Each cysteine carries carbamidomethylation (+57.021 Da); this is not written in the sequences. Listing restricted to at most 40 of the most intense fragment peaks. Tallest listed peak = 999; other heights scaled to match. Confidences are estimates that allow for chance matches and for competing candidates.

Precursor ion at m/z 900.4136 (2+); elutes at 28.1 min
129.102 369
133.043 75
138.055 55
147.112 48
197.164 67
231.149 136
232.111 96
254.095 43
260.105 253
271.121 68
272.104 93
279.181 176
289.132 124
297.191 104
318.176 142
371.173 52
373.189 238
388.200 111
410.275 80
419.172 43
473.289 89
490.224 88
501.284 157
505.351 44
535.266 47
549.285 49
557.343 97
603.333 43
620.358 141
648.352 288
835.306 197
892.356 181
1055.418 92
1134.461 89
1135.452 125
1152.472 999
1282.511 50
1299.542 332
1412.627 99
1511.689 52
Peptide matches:
- KCVLFPYGGCQGN[Deamidated]GNK	98%
Chemical formula: C77H118N22O24S2
Calculated mass: 1798.8131 Da
Precursor mass error: -0.2 ppm
Cleavages seen: 9 of 15
Source protein: Protein AMBP (AMBP, P02760)
Position in protein: 311-326
Order not fixed by the main ion series: K1-C2, G8-Q11, G12-N13, G14-N15
Identified fragments: y1-H2O at 129.102; imm. C(cam) at 133.043; y1 at 147.112; internal-CV-CO at 232.111; internal-CV at 260.105; b2-H2O at 271.121; b2-NH3 at 272.104; b2 at 289.132; y3 at 318.176; b3-NH3 at 371.173; internal-CVL at 373.189; b3 at 388.200; a4 at 473.289; y5 at 490.224; b4 at 501.284; a5 at 620.358; b5 at 648.352; y9 at 892.356; y10 at 1055.418; y11-NH3 at 1135.452; y11 at 1152.472; y12-NH3 at 1282.511; y12 at 1299.542; y13 at 1412.627; y14 at 1511.689

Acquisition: The sample analysed here came from Homo sapiens. Sample conditions: material: urine; clinical group: healthy; extract: protein fraction (ultrafiltration retentate, digested); fraction: fraction 7-9; method: LC-MS/MS, Q Exactive. The technique used to fragment the peptides was HCD.